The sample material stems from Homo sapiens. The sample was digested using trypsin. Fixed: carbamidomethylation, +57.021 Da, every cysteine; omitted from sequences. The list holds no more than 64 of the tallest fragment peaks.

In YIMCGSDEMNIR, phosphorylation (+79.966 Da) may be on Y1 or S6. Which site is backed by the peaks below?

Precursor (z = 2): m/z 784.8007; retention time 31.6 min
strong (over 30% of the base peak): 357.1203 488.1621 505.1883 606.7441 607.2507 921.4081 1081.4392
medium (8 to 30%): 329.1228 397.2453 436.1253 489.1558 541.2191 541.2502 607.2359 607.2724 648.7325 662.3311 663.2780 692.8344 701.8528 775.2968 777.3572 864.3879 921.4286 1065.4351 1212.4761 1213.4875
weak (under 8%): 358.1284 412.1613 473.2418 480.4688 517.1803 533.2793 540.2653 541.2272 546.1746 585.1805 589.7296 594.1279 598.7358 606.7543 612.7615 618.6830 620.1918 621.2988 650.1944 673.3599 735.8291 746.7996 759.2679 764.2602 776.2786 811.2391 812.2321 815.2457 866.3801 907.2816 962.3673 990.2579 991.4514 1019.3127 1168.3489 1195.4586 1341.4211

The evidence from b2 at 357.1203, y8 at 921.4081 and y9 at 1081.4392 fits Y1 and not S6. The modification resides on Y1; written in full, Y[Phospho]IMCGSDEMNIR.

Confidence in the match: firm, 99%
Ions assigned:
y4 533.2793
y5 662.3311
y6 777.3572
y7 864.3879
y8 921.4081
y9 1081.4392
y9^2 541.2272
y10 1212.4761
y10^2 606.7441
y11^2 663.2780
b2 357.1203
b3 488.1621
b7 907.2816
y10-NH3 1195.4586
a2 329.1228
parent-NH3^2 776.2786
y10^2+i 607.2507
y10+i 1213.4875